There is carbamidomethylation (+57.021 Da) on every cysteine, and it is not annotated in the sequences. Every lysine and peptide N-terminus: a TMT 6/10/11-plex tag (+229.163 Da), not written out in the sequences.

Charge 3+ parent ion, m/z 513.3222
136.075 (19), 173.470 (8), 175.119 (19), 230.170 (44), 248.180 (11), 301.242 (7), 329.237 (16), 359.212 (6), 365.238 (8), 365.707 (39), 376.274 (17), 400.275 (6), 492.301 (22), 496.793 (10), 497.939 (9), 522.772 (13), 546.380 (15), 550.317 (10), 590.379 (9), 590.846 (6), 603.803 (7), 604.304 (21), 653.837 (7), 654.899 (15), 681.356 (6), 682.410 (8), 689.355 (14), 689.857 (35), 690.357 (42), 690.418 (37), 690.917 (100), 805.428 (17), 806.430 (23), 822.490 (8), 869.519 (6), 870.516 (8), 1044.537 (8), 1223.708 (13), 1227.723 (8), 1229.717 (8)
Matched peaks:
230.170  intact tag
359.212  b(1)+
376.274  y(1)+
496.793  b(4)++
546.380  y(3)+
590.379  y(6)++
822.490  y(5)+
Sequence: EKFEGLK, 0.90
Molecular formula: C63[13C]12H123N12[15N]3O18; Calculated monoisotopic mass: 1536.9484 Da; Precursor error: -2.4 ppm; From protein: BPL/LPL catalytic domain-containing protein (CTHT_0044660, G0S959); Species: Chaetomium thermophilum; Stretches of unproven order: F3-E4, G5-L6

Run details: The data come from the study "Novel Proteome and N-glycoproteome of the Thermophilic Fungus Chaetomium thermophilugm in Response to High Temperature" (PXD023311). Material from Thermochaetoides thermophila was analysed. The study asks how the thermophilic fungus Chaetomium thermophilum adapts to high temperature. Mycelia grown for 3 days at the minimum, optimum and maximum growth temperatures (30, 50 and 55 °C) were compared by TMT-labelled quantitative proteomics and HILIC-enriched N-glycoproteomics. Conditions of this sample: strain: CGMCC 3.17990; material: mycelium; medium: CCM medium; time: 3 days growth; temperature: 30, 50 and 55 °C mixed in one TMT set; fraction: 7. The proteins were cleaved with trypsin. Mass spectrometer Q Exactive Plus, fragmentation HCD.